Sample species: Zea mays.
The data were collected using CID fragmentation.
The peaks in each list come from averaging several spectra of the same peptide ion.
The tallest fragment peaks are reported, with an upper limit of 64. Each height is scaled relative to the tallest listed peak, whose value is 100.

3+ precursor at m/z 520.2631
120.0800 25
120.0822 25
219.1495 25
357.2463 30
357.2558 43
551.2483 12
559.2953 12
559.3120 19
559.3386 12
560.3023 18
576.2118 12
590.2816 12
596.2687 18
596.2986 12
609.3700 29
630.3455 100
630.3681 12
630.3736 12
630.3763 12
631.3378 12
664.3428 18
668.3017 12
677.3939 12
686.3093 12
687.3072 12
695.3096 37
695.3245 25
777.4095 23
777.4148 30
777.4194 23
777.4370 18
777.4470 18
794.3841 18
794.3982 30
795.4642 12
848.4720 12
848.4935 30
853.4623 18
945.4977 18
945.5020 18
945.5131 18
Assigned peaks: y3 +PLK at 357.2463, y5 +SD at 559.3120, y6 +A at 630.3455, y7 +F at 777.4148, y8 +A at 848.4720, y9 +P at 945.5020, b6-H2O at 596.2687, imm. F at 120.0800
Assignment: ADTQTPPAFASDPLK [90%]
Mods: none
Elemental formula: C69H107N17O24
Calculated monoisotopic mass: 1557.7675 Da
Bonds covered: 6 of 14
Stretches of unproven order: A1-P6, S11-D12, P13-K15